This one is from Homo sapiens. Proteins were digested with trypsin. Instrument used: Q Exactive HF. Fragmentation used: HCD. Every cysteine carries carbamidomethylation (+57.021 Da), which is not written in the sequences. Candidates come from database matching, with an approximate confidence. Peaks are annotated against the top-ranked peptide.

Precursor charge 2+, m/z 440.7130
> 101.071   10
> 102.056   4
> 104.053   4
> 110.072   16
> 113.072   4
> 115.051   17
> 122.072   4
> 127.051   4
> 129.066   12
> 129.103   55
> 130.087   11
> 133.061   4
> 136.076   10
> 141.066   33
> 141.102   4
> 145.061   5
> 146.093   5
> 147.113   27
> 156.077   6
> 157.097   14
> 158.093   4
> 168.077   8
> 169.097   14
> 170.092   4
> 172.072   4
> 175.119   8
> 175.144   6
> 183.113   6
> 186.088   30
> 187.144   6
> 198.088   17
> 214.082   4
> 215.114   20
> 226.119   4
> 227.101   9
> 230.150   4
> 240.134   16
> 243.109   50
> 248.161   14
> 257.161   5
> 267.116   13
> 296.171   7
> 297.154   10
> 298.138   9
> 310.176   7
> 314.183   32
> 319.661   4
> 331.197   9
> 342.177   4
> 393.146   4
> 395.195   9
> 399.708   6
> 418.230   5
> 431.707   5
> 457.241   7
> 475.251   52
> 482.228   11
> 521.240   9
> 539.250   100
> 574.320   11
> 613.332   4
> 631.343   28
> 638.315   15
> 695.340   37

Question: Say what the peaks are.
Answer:
147.113,y1
248.161,y2
395.195,y3
482.228,y4
539.250,y5
638.315,y6
319.661,y6++
695.340,y7
115.051,b2
186.088,b3
243.109,b4
342.177,b5
129.103,y1-H2O
130.087,y1-NH3
230.150,y2-H2O
331.197,y3-CH4SO
418.230,y4-CH4SO
475.251,y5-CH4SO
521.240,y5-H2O
574.320,y6-CH4SO
631.343,y7-CH4SO
168.077,b3-H2O
158.093,a3
215.114,a4
314.183,a5
431.707,prec-H2O++
101.071,GA-CO internal
127.051,GS-H2O internal
129.066,GA internal
145.061,GS internal
157.097,GV internal
393.146,GSM[+15.9949]T internal
104.053,immonium M

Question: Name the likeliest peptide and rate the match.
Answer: GGAGVGSM[+15.9949]TK (confidence 0.99)

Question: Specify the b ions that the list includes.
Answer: b2, b3, b4 and b5.

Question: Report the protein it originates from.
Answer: Small ribosomal subunit protein eS19 (RPS19, P39019), residues 68 to 77.

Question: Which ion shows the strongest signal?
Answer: The ion observed at m/z 539.250 is y5. It represents the last 5 residues (GSMTK), charge 1+.